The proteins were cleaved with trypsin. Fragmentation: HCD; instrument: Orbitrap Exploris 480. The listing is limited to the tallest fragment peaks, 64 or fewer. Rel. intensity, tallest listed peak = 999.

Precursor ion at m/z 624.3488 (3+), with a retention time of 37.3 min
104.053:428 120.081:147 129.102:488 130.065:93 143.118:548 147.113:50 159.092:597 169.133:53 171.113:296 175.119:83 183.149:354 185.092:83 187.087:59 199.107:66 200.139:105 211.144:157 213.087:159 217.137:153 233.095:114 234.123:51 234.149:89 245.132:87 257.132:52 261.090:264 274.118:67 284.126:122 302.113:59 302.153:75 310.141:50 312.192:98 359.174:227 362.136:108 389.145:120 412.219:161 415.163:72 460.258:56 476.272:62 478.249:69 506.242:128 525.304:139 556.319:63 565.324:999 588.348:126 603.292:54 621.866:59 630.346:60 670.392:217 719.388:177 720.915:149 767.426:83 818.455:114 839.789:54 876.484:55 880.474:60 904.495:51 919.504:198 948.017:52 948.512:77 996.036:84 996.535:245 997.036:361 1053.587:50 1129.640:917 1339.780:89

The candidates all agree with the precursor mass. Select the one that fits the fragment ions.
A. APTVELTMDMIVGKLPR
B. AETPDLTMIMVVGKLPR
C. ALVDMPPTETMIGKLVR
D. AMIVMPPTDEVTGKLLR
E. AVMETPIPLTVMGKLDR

Best fit: E
Matching b and y ions: 1 for A, 1 for B, 1 for C, 1 for D and 14 for E.

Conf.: good, 90%
Identified fragments:
| m/z | ion |
|---|---|
| 104.053 | immonium M |
| 143.118 | a2 |
| 171.113 | b2 |
| 175.119 | y1 |
| 183.149 | internal-PI-CO |
| 199.107 | internal-TP |
| 211.144 | internal-PI |
| 233.095 | internal-ME-CO |
| 261.090 | internal-ME |
| 302.153 | b3 |
| 312.192 | internal-TPI |
| 362.136 | internal-MET |
| 460.258 | y8++ |
| 556.319 | y10-H2O++ |
| 565.324 | y10++ |
| 588.348 | y5 |
| 621.866 | y11++ |
| 670.392 | y12++ |
| 719.388 | y6 |
| 720.915 | y13++ |
| 818.455 | y7 |
| 919.504 | y8 |
| 1129.640 | y10 |
| 1339.780 | y12 |